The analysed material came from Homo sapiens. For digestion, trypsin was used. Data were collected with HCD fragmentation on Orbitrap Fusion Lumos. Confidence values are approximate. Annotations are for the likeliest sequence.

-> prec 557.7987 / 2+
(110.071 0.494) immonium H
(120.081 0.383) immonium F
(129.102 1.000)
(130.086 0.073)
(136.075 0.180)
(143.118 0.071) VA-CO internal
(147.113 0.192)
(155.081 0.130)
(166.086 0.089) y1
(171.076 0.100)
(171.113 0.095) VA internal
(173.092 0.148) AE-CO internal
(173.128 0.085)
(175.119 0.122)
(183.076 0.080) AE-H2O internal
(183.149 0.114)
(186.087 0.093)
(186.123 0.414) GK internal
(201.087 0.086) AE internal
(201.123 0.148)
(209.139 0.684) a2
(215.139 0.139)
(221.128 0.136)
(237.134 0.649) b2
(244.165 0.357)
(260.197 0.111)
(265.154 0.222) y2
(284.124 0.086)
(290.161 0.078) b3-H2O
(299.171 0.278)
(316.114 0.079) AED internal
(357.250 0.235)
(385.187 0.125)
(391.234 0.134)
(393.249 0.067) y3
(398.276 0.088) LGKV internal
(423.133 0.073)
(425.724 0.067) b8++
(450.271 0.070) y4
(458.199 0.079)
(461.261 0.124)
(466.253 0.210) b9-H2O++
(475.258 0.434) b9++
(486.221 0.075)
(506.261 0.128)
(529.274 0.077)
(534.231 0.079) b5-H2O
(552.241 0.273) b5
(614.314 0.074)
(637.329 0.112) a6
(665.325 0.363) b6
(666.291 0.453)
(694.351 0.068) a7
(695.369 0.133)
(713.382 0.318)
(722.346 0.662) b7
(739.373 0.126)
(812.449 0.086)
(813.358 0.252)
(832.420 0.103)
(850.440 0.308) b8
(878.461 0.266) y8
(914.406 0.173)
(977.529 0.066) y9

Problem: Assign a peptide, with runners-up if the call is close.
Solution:
- HVAEDLGKVF (prob. 0.99)